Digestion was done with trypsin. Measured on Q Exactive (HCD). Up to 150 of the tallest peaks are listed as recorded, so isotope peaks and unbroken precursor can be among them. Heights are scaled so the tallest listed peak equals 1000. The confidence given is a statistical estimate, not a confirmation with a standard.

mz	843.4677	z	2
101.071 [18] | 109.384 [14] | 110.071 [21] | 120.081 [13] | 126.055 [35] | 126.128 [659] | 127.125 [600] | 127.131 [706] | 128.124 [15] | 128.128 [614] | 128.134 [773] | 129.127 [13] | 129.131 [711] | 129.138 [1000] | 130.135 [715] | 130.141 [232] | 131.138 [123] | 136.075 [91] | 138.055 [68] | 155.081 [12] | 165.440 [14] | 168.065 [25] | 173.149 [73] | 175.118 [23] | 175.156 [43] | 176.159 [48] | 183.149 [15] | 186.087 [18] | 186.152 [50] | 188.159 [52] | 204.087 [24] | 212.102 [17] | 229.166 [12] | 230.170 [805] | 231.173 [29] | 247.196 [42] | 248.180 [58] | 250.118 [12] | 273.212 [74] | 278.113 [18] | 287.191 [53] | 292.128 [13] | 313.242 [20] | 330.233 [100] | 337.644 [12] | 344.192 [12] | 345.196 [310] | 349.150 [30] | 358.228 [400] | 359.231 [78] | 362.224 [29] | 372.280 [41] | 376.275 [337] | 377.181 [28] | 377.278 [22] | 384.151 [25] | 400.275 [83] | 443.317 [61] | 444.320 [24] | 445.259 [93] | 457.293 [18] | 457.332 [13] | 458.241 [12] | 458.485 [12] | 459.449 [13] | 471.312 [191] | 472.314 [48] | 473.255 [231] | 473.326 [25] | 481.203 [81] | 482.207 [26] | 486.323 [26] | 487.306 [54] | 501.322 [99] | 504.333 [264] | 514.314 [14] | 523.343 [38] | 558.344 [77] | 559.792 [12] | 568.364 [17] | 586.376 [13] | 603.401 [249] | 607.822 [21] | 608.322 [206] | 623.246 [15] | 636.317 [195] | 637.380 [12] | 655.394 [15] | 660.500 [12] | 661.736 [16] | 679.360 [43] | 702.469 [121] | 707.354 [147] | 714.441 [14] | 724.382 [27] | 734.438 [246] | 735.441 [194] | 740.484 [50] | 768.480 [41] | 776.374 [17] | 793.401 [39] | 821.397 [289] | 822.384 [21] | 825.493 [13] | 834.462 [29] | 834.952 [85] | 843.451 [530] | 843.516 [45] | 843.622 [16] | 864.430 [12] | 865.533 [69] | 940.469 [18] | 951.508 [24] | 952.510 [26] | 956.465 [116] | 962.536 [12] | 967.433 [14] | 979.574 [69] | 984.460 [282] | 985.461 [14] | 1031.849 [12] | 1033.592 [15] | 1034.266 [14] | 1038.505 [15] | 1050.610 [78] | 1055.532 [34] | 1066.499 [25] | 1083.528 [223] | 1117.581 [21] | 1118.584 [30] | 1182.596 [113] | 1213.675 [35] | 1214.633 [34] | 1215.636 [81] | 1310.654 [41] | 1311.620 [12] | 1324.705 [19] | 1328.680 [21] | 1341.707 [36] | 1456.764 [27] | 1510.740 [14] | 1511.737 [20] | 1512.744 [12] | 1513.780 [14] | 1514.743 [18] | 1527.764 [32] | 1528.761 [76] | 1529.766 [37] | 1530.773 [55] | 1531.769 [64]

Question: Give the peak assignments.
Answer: y1 376.28; y2 504.33; y3 603.40; y4 702.47; y5 865.53; y6 979.57; y7 1050.61; y8 1213.68; b1 345.20; b2 473.26; b3 636.32; b4 707.35; b5 821.40; b6 984.46; b7 1083.53; b8 1182.60; b9 1310.65; y2-H2O 486.32; y2-NH3 487.31; y3-NH3 586.38; y7-NH3 1033.59; y9-NH3 1324.71; b6-NH3 967.43; b7-NH3 1066.50; a2 445.26; a3 608.32; a4 679.36; a5 793.40; a6 956.47; a7 1055.53; precursor-H2O++ 834.46; precursor-NH3++ 834.95; AN internal 186.09; NY-CO internal 250.12; NY internal 278.11; QY internal 292.13; YAN internal 349.15; NYV internal 377.18; imm. Q 101.07; imm. Y 136.08; whole tag 230.17; reporter 126.13; reporter 127.13; reporter 127.13; reporter 128.12; reporter 128.13; reporter 128.13; reporter 129.13; reporter 129.13; reporter 129.14; reporter 130.14; reporter 130.14; reporter 131.14; whole tag isotope 231.17; y1 isotope 377.28; b6 isotope 985.46

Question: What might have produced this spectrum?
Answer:
- [TMT6plex]-DQYANYVVQK[TMT6plex]: 99%

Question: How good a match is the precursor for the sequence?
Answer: From the calculated m/z, 843.4668, an error of +1.1 ppm follows.